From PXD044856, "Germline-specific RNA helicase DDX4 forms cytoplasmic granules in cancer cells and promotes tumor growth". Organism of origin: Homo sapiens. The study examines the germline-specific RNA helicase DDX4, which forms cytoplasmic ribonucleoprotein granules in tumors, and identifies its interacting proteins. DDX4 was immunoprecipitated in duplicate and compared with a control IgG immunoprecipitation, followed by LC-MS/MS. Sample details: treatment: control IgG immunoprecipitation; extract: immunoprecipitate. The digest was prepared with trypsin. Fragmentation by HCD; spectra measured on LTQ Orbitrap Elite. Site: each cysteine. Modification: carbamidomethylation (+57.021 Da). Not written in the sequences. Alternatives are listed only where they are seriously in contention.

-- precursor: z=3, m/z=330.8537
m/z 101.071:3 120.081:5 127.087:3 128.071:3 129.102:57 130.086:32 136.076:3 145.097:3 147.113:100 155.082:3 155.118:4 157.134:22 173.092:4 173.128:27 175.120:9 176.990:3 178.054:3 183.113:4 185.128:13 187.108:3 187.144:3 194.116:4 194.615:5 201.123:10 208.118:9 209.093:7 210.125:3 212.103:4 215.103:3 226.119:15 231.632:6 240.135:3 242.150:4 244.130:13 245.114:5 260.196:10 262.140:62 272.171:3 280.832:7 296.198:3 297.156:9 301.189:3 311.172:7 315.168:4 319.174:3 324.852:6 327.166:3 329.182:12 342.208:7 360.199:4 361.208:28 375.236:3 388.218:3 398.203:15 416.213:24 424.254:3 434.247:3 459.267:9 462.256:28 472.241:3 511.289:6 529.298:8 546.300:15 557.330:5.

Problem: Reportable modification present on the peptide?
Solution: No modifications to list.

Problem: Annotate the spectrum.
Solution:
  147.113 y1 +K
  262.140 y2 +D
  361.208 y3 +V
  462.256 y4 +T
  231.632 y4^2+
  244.130 b2 +DK
  315.168 b3 +A
  416.213 b4 +T
  529.298 b5 +L
  129.102 y1-18
  130.086 y1-17
  245.114 y2-17
  557.330 y5-18
  226.119 b2-18
  297.156 b3-18
  398.203 b4-18
  511.289 b5-18
  388.218 a4
  324.852 parent-18^3+
  145.097 internal AT-28
  155.082 internal AT-18
  173.092 internal AT
  173.128 internal TV-28
  183.113 internal TV-18
  187.108 internal VD-28
  201.123 internal TV
  215.103 internal VD
  301.189 internal KAT

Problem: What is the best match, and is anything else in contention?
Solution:
  DKATLTVDK (high, 99%)